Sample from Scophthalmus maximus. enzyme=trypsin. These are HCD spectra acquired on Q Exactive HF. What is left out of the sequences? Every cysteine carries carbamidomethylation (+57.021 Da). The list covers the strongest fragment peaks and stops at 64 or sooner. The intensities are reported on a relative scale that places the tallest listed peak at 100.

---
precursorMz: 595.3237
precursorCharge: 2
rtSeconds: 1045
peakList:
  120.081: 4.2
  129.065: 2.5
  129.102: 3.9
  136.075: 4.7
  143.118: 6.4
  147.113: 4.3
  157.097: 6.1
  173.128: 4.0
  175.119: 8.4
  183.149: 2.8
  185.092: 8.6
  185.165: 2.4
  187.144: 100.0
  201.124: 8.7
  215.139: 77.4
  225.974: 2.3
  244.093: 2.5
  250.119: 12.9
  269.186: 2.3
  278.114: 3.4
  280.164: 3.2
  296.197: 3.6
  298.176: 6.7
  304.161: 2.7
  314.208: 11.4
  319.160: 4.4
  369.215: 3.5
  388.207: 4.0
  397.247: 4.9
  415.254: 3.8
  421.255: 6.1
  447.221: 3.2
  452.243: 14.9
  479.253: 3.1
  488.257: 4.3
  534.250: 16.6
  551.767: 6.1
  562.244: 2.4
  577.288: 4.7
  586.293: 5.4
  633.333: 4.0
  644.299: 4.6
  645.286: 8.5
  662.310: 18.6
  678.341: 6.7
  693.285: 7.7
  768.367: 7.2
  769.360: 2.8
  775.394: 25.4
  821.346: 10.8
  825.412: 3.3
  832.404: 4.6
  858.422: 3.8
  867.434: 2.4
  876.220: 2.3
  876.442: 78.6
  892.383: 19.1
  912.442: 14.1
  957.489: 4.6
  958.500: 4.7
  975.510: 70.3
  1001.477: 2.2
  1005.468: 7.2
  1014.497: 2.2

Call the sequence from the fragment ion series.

The precursor is at m/z 595.3237, its charge is 2+, and its neutral mass is 1188.633 Da.

The y ladder begins at 19.018 (water plus a proton) and is read from the C-terminus:
y1 147.113: +128.095 = K
y3 319.160: +172.047 = maybe D + G; order not shown
y4 447.221: +128.061 = Q
y5 534.250: +87.029 = S
y6 662.310: +128.060 = Q
y7 775.394: +113.084 = L/I
y8 876.442: +101.048 = T
y9 975.510: +99.068 = V
How far from the last y ion to MH+? 214.13 = maybe L/I + T; order not shown

b-ion ladder, read starting at the N-terminus, from a single proton (1.007):
b2 215.139: +214.132 = maybe L/I + T; order not shown
b3 314.208: +99.069 = V
b4 415.254: +101.046 = T

That gives [214.132 Da]VTLQSQ[172.047 Da]K; these steps do not settle the rest. L stands for leucine or isoleucine, which have the same mass.

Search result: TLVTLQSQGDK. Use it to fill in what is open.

The gap of 214.132 is TL, calculated 214.132.
The gap of 172.047 is GD, calculated 172.048.
Peptide mass: 1188.635 Da (calculated).

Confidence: 0.99
Labelled peaks: y1-H2O 129.102 | y1 147.113 | internal-VT-CO 173.128 | a2 187.144 | internal-VT 201.124 | b2 215.139 | b3-H2O 296.197 | b3 314.208 | y3 319.160 | b4-H2O 397.247 | b4 415.254 | y4 447.221 | y9-H2O^2 479.253 | y9^2 488.257 | y5 534.250 | y6-H2O 644.299 | y6-NH3 645.286 | y6 662.310 | y7 775.394 | y8-H2O 858.422 | y8 876.442 | y9-H2O 957.489 | y9-H2O isotope 958.500 | y9 975.510